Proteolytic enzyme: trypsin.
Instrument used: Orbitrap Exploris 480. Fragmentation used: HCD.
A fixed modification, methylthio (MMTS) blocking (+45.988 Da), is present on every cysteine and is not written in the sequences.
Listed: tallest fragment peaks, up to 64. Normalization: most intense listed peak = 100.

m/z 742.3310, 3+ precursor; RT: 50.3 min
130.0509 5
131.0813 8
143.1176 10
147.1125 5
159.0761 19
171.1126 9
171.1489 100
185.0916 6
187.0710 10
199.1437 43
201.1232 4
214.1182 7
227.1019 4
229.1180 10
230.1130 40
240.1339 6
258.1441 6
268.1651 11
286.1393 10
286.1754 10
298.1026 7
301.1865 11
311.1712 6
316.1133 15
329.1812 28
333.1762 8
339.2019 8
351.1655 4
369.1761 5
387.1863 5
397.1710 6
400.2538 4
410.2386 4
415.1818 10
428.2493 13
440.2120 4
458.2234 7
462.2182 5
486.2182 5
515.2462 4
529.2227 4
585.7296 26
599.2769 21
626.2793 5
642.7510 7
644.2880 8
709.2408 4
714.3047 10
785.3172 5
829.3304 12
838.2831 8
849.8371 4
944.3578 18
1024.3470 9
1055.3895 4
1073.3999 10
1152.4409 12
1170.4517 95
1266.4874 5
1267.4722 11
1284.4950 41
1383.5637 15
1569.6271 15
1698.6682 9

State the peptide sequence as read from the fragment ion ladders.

The neutral mass calculated from the precursor m/z 742.3310 and charge 3+ is 2223.971 Da.

y series, C-terminal end first, starting from the mass of water plus a proton (19.018):
y1 147.1125: +128.0947 = K
y ion 333.1762: +186.0637 = a gap, perhaps W, or A + D, or E + G
y ion 462.2182: +129.0420 = E
y ion 599.2769: +137.0587 = H
y ion 714.3047: +115.0278 = D
y ion 829.3304: +115.0257 = D
y ion 944.3578: +115.0274 = D
y ion 1073.3999: +129.0421 = E
y ion 1170.4517: +97.0518 = P
y ion 1284.4950: +114.0433 = N
y ion 1383.5637: +99.0687 = V
y ion 1569.6271: +186.0634 = a gap, perhaps W, or A + D, or E + G
y ion 1698.6682: +129.0411 = E
Taking the last y ion from MH+ leaves 526.31 = unidentified residues

b series, N-terminal residue first, counted from a proton (1.007):
b2 199.1437: +198.1364 = tentatively V + V
b3 286.1754: +87.0317 = S
b5 428.2493: +142.0739 = tentatively A + A

Across the two ladders, b 428.2493 to the complement of y 1698.6682: 99.07 = V

Reading, N- to C-terminus: [198.1364 Da]S[142.0739 Da]VE[186.0634 Da]VNPEDDDHE[186.0637 Da]K (unresolved stretches are given as masses).

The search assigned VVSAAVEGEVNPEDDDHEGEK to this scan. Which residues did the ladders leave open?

198.1364 = VV (calculated 198.137)
142.0739 = AA (calculated 142.074)
186.0634 = GE (calculated 186.064)
186.0637 = GE (calculated 186.064)
Its calculated mass is 2223.977 Da, and the precursor gives 2223.971.

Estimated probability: 99%
Fragment matches: 131.0813 = internal-SA-28, 143.1176 = internal-AV-28, 147.1125 = y1, 159.0761 = internal-SA, 171.1126 = internal-AV, 171.1489 = a2, 187.0710 = internal-EG, 199.1437 = b2, 201.1232 = internal-VE-28, 214.1182 = internal-VN, 227.1019 = internal-PE, 229.1180 = internal-VE, 230.1130 = internal-SAA, 258.1441 = y2-18, 268.1651 = b3-18, 286.1393 = internal-VEG, 286.1754 = b3, 298.1026 = internal-EGE-18, 311.1712 = internal-VNP, 316.1133 = internal-EGE, 329.1812 = internal-VSAA, 333.1762 = y3, 339.2019 = b4-18, 400.2538 = a5, 410.2386 = b5-18, 415.1818 = internal-VEGE, 428.2493 = b5, 440.2120 = internal-EVNP, 462.2182 = y4, 585.7296 = y10(2+), 599.2769 = y5, 642.7510 = y11(2+), 709.2408 = internal-PEDDDH, 714.3047 = y6, 785.3172 = y14(2+), 829.3304 = y7, 849.8371 = y15(2+), 944.3578 = y8, 1055.3895 = y9-18, 1073.3999 = y9, 1152.4409 = y10-18, 1170.4517 = y10, 1266.4874 = y11-18, 1267.4722 = y11-17, 1284.4950 = y11, 1383.5637 = y12, 1569.6271 = y14, 1698.6682 = y15